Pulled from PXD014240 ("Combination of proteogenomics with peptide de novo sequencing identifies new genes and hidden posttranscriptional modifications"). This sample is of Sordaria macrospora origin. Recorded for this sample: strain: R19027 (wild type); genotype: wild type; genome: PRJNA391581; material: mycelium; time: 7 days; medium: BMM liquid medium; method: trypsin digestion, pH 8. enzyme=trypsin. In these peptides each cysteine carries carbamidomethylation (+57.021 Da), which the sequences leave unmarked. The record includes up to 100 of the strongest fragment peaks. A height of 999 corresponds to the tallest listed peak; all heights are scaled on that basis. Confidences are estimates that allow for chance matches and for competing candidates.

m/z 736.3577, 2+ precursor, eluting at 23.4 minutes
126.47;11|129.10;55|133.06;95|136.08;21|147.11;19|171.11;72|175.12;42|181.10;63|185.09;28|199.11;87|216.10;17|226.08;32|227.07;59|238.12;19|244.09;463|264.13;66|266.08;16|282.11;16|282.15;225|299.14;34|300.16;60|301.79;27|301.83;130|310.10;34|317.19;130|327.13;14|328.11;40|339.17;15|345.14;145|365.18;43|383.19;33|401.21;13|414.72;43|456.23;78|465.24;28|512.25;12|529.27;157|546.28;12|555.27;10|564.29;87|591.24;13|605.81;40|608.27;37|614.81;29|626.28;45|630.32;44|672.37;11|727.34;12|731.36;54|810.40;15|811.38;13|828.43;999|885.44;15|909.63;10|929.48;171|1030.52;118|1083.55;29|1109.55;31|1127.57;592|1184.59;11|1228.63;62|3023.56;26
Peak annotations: 175.12 y1 | 317.19 y3 | 529.27 y5 | 630.32 y6 | 731.36 y7 | 828.43 y8 | 414.72 y8^2+ | 929.48 y9 | 465.24 y9^2+ | 1030.52 y10 | 1127.57 y11 | 564.29 y11^2+ | 1228.63 y12 | 614.81 y12^2+ | 244.09 b2 | 345.14 b3 | 512.25 y5-NH3 | 810.40 y8-H2O | 811.38 y8-NH3 | 456.23 y9-H2O^2+ | 1109.55 y11-H2O | 605.81 y12-H2O^2+ | 226.08 b2-H2O | 227.07 b2-NH3 | 327.13 b3-H2O | 328.11 b3-NH3 | 626.28 b6-H2O | 216.10 a2 | 727.34 prec-H2O^2+ | 171.11 int(TP-CO) | 181.10 int(TP-H2O) | 199.11 int(TP) | 282.15 int(TPT-H2O) | 300.16 int(TPT) | 401.21 int(TPTT)
Sequence: DQTPTTPTTPDAAR (0.99)
PTMs: none; Calculated monoisotopic mass: 1470.6951 Da; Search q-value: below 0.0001; Measured neutral mass: 1470.701 Da